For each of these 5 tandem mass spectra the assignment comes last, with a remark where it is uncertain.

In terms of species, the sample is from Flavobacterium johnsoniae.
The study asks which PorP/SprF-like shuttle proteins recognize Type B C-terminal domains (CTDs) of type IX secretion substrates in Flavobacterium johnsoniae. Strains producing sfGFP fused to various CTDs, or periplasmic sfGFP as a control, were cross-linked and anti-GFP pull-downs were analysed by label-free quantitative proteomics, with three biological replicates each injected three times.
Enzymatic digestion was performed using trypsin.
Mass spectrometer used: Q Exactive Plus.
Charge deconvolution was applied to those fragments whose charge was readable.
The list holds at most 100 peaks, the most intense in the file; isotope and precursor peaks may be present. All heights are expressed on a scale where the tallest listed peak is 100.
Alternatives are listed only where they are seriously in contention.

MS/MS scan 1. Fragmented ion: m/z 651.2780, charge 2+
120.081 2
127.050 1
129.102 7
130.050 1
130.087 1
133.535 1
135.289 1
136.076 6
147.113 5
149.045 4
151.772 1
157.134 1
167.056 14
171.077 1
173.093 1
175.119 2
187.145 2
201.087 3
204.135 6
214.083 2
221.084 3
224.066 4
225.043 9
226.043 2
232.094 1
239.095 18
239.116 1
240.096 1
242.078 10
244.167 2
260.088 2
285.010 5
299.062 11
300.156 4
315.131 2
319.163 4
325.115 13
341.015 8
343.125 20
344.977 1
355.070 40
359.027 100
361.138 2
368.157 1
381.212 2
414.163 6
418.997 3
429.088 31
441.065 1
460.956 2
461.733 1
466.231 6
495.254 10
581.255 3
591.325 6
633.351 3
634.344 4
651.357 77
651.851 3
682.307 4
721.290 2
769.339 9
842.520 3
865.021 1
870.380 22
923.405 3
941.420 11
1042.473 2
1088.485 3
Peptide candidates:
#1 GSS(+27.99)TATSTDFDGK	0.55
#2 (+27.99)-GSSTATSTDFDGK	0.30
The doubt is over which residue is modified.
Observed mass: 1300.541 Da
Assignments, taking the likeliest candidate:
147.113: y1
204.135: y2
319.163: y3
466.231: y4
581.255: y5
682.307: y6
769.339: y7
870.380: y8
941.420: y9
1042.473: y10
260.088: b3
361.138: b4
721.290: b8
129.102: y1-H2O
130.087: y1-NH3
923.405: y9-H2O
127.050: b2-H2O
242.078: b3-H2O
343.125: b4-H2O
414.163: b5-H2O
232.094: a3
120.081: F immonium

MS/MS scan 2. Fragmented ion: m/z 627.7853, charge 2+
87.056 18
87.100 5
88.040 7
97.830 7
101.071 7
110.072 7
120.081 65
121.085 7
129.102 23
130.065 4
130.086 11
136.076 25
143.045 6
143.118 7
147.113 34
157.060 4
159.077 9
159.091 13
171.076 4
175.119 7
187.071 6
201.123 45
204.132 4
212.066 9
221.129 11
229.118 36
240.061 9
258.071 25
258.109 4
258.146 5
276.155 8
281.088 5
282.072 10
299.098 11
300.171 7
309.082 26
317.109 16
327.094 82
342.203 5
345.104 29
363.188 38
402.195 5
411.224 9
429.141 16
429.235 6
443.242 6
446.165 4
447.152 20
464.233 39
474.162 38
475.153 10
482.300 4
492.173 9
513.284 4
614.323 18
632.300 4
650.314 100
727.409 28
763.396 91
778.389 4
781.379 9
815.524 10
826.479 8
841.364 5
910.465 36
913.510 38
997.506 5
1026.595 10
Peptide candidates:
#1 (+27.99)-DNSFIWTSEK	0.90
Calculated monoisotopic mass: 1253.5564 Da | Bonds covered: 8 of 9 | Observed mass: 1253.556 Da
Assignments:
147.113: y1
276.155: y2
363.188: y3
464.233: y4
650.314: y5
763.396: y6
910.465: y7
997.506: y8
258.071: b2
345.104: b3
492.173: b4
129.102: y1-H2O
130.086: y1-NH3
258.146: y2-H2O
632.300: y5-H2O
240.061: b2-H2O
327.094: b3-H2O
474.162: b4-H2O
317.109: a3
300.171: internal IW
87.056: N immonium
88.040: D immonium
120.081: F immonium
159.091: W immonium
121.085: F immonium 13C

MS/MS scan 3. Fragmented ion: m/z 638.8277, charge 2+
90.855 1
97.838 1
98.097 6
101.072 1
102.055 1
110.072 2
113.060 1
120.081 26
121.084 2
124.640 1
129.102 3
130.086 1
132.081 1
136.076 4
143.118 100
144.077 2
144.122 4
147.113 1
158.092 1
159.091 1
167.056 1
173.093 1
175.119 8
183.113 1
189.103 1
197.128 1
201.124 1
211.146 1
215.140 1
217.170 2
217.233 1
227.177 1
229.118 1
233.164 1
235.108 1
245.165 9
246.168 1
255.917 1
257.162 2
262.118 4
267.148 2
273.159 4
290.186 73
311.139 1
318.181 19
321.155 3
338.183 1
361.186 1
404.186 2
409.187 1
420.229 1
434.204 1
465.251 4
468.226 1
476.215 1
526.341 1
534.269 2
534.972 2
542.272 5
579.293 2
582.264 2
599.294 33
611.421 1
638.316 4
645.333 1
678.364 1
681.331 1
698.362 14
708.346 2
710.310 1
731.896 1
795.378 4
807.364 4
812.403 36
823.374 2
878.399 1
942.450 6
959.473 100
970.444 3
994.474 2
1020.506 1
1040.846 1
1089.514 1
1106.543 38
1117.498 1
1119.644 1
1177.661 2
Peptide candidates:
#1 (+57.02)-LFFNVGGFYR	0.85
Calculated monoisotopic mass: 1275.6400 Da | Bonds covered: 8 of 9 | Protein match: Outer membrane receptor proteins, mostly Fe transport (SAMN05444388_101690, A0A1M5H4G5) | Observed mass: 1275.641 Da
Assignments:
175.119: y1
338.183: y2
542.272: y4
599.294: y5
698.362: y6
812.403: y7
959.473: y8
1106.543: y9
318.181: b2
465.251: b3
579.293: b4
678.364: b5
158.092: y1-NH3
321.155: y2-NH3
468.226: y3-NH3
582.264: y5-NH3
681.331: y6-NH3
795.378: y7-NH3
942.450: y8-NH3
1089.514: y9-NH3
143.118: a1
290.186: a2
262.118: internal FN
311.139: internal FY
361.186: internal FNV
409.187: internal FFN
120.081: F immonium
136.076: Y immonium
121.084: F immonium 13C
144.122: a1 13C

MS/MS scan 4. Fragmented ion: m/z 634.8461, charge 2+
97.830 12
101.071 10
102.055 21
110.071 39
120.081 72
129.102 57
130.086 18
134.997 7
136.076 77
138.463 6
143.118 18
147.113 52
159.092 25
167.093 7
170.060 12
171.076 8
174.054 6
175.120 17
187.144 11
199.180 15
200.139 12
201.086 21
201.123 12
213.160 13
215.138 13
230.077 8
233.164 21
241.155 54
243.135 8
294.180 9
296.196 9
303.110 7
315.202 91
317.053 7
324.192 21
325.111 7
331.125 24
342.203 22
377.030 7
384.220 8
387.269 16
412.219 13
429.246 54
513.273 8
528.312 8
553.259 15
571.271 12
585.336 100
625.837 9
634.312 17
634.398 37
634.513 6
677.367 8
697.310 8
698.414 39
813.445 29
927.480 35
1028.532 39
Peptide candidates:
#1 (+27.99)-VLTNDLGVNPAK	0.85
Calculated monoisotopic mass: 1267.6772 Da | Bonds covered: 9 of 11 | Observed mass: 1267.678 Da
Assignments:
147.113: y1
315.202: y3
429.246: y4
528.312: y5
585.336: y6
698.414: y7
813.445: y8
927.480: y9
1028.532: y10
241.155: b2
342.203: b3
571.271: b5
129.102: y1-H2O
130.086: y1-NH3
200.139: y2-H2O
201.123: y2-NH3
412.219: y4-NH3
324.192: b3-H2O
553.259: b5-H2O
213.160: a2
625.837: prec-H2O++
187.144: internal LT-CO
215.138: internal LT
230.077: internal ND
331.125: internal TND

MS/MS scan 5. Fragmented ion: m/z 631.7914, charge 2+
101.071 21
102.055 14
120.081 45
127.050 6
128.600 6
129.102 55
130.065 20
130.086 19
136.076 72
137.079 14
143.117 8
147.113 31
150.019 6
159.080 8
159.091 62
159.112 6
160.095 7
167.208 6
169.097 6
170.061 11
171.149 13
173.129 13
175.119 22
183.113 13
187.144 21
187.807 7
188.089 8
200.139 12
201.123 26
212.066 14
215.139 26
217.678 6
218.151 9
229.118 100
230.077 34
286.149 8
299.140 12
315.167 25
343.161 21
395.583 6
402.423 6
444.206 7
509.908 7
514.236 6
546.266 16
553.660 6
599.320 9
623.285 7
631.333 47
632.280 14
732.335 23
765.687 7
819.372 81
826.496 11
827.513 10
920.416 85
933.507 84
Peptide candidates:
#1 (+27.99)-SNLTSWQNER	0.80
#2 S(+27.99)NLTSWQNER	0.05
The doubt is over which residue is modified.
Protein match: Zinc protease (SAMN05444388_1068, A0A1M5PRW3) | Observed mass: 1261.568 Da
Assignments, taking the likeliest candidate:
175.119: y1
546.266: y4
732.335: y5
819.372: y6
920.416: y7
230.077: b2
343.161: b3
444.206: b4
286.149: y2-H2O
212.066: b2-H2O
315.167: a3
623.285: prec-NH3++
101.071: Q immonium
102.055: E immonium
159.091: W immonium
160.095: W immonium 13C